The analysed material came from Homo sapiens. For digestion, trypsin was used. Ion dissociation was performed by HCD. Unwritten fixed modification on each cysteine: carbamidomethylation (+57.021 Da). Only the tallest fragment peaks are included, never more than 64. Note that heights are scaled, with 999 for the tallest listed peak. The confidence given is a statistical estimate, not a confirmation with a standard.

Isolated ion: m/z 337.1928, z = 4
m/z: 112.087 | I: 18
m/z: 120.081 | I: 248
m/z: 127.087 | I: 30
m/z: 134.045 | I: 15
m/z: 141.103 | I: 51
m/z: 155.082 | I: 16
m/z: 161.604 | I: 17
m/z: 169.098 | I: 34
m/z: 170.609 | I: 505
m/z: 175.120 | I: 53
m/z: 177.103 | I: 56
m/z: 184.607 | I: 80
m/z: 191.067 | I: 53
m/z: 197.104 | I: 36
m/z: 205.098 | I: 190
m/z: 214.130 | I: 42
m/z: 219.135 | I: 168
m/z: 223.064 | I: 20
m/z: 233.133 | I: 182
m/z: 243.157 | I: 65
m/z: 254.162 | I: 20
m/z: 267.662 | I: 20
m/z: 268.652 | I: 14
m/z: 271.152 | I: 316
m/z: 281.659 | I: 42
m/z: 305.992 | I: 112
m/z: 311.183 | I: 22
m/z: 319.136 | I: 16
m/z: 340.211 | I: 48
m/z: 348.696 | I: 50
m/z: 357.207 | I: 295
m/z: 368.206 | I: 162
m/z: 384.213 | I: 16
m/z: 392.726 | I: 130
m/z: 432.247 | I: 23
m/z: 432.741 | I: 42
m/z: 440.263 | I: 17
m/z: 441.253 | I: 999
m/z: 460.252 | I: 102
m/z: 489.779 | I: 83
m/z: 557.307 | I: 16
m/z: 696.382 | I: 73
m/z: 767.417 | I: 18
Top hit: GRGPPPAPRPTSR, 99%
Formula: C57H96N22O16 | Theoretical neutral mass: 1344.7375 Da | Precursor mass error: +3.4 ppm | Explained intensity: 67% | Neutral mass: 1344.742 Da | Order not shown by the fragments: G1-R2, P8-R9, P10-S12
Marked peaks:
112.087,immonium R-NH3
127.087,int GP-CO
141.103,int PA-CO
155.082,int GP
169.098,int PA
175.120,y1
184.607,b4++
197.104,b2-NH3
214.130,b2
233.133,b5++
243.157,a3
254.162,int PR
271.152,b3
281.659,b6++
311.183,int RGP
340.211,a4
348.696,y6-NH3++
357.207,y6++
368.206,b4
384.213,y7-NH3++
392.726,y7++
432.247,y8-H2O++
432.741,y8-NH3++
441.253,y8++
460.252,y4
489.779,y9++
696.382,y6-NH3
767.417,y7-NH3